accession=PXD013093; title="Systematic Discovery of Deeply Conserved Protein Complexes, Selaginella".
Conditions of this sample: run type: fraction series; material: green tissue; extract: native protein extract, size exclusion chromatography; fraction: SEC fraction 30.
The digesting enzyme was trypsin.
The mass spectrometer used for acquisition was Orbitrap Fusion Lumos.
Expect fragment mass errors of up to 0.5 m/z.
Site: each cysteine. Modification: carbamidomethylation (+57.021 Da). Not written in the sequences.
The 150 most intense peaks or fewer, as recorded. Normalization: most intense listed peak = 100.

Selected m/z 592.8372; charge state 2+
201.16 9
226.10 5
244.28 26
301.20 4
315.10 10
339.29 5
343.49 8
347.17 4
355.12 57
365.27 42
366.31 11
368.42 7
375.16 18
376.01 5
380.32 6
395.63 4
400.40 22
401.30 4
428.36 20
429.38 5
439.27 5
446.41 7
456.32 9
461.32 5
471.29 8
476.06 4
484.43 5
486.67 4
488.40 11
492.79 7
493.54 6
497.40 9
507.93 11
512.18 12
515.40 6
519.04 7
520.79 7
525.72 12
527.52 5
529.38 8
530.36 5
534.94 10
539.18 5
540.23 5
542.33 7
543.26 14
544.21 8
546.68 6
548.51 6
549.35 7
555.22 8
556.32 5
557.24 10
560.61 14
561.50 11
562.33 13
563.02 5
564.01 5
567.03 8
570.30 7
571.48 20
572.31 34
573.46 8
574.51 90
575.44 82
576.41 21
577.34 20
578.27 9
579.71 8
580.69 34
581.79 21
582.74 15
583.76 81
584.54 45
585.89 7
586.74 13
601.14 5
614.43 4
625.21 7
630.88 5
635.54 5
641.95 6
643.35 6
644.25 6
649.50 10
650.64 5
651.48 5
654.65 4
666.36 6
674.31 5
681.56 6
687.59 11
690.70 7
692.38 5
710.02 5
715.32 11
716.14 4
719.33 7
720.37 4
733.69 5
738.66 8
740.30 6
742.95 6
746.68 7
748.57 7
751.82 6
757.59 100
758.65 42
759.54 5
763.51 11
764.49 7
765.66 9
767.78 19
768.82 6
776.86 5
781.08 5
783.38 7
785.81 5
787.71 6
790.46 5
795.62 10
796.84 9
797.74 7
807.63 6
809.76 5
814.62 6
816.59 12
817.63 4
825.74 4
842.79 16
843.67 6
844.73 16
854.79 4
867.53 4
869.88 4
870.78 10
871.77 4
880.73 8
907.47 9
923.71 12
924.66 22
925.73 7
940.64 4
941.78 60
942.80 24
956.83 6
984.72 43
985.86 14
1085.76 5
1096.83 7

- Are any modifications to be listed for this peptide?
  No modification to report.

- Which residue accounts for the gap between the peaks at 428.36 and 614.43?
  A residue mass of 186.08, that of tryptophan (W), matches the observed gap of 186.07.

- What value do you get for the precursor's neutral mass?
  1183.660 Da, where the mass equals 2 times (m/z − 1.00728).

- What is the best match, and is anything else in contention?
  VTNIWDLVPK 99%

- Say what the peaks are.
  244.28 = y(2) +PK, 343.49 = y(3) +V, 456.32 = y(4) +L, 571.48 = y(5) +D, 757.59 = y(6) +W, 870.78 = y(7) +I, 984.72 = y(8) +N, 1085.76 = y(9) +T, 201.16 = b(2) +VT, 428.36 = b(4) +NI, 614.43 = b(5) +W, 941.78 = b(8) +DLV, 923.71 = b(8)-H2O, 924.66 = b(8)-NH3, 400.40 = a(4), 583.76 = precursor-H2O²⁺, 429.38 = b(4)+i, 758.65 = y(6)+i, 871.77 = y(7)+i, 925.73 = b(8)-NH3+i, 942.80 = b(8)+i, 985.86 = y(8)+i

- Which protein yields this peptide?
  Phospholipase A1 (SELMODRAFT_113737, D8SCT0), residues 302 to 311 (other genes whose proteins hold it: 1).